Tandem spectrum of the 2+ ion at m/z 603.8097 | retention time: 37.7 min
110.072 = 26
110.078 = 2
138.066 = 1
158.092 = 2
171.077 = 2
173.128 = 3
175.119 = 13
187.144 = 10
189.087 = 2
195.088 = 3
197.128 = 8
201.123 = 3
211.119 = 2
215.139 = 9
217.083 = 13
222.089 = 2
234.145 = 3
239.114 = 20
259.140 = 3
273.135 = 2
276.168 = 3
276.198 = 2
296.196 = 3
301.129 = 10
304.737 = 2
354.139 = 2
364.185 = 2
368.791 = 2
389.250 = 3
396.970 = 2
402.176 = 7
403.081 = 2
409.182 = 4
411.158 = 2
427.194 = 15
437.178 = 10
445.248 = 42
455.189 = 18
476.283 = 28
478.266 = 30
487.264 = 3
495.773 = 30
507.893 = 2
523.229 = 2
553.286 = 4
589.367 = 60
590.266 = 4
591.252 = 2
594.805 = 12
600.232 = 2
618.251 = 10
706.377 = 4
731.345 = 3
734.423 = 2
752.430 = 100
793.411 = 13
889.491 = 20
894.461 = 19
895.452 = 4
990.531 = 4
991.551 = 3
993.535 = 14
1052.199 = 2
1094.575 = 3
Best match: TDTHYLSLTR (confident)
PTMs: none
Chemical formula: C52H83N15O18
Calculated monoisotopic mass: 1205.6041 Da
Precursor mass error: +0.7 ppm
Intensity explained: 78%
Bond coverage: 9 of 9
From protein: Beta-1,3-galactosyl-O-glycosyl-glycoprotein beta-1,6-N-acetylglucosaminyltransferase 3 (GCNT3, O95395)
Protein positions: 99-108
Protein's organism: Homo sapiens
Residues whose order the peaks leave open: none
Peaks accounted for:
110.072 = 26 [imm(H)]
110.078 = 2 [?]
138.066 = 1 [?]
158.092 = 2 [y1-NH3]
171.077 = 2 [?]
173.128 = 3 [internal LS-CO]
175.119 = 13 [y1]
187.144 = 10 [internal LT-CO]
189.087 = 2 [a2]
195.088 = 3 [?]
197.128 = 8 [internal LT-H2O]
201.123 = 3 [internal LS]
211.119 = 2 [internal TH-CO]
215.139 = 9 [internal LT]
217.083 = 13 [b2]
222.089 = 2 [?]
234.145 = 3 [?]
239.114 = 20 [internal TH]
259.140 = 3 [y2-NH3]
273.135 = 2 [internal HY-CO]
276.168 = 3 [y2]
276.198 = 2 [?]
296.196 = 3 [?]
301.129 = 10 [internal HY]
304.737 = 2 [?]
354.139 = 2 [internal DTH]
364.185 = 2 [internal YLS]
368.791 = 2 [?]
389.250 = 3 [y3]
396.970 = 2 [?]
402.176 = 7 [internal THY]
403.081 = 2 [?]
409.182 = 4 [?]
411.158 = 2 [?]
427.194 = 15 [a4]
437.178 = 10 [b4-H2O]
445.248 = 42 [y7(2+)]
455.189 = 18 [b4]
476.283 = 28 [y4]
478.266 = 30 [?]
487.264 = 3 [y8-NH3(2+)]
495.773 = 30 [y8(2+)]
507.893 = 2 [?]
523.229 = 2 [?]
553.286 = 4 [y9(2+)]
589.367 = 60 [y5]
590.266 = 4 [?]
591.252 = 2 [?]
594.805 = 12 [prec-H2O(2+)]
600.232 = 2 [?]
618.251 = 10 [b5]
706.377 = 4 [?]
731.345 = 3 [?]
734.423 = 2 [y6-H2O]
752.430 = 100 [y6]
793.411 = 13 [?]
889.491 = 20 [y7]
894.461 = 19 [?]
895.452 = 4 [?]
990.531 = 4 [y8]
991.551 = 3 [?]
993.535 = 14 [?]
1052.199 = 2 [?]
1094.575 = 3 [?]

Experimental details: Taxon: Homo sapiens. The method of fragmentation was HCD.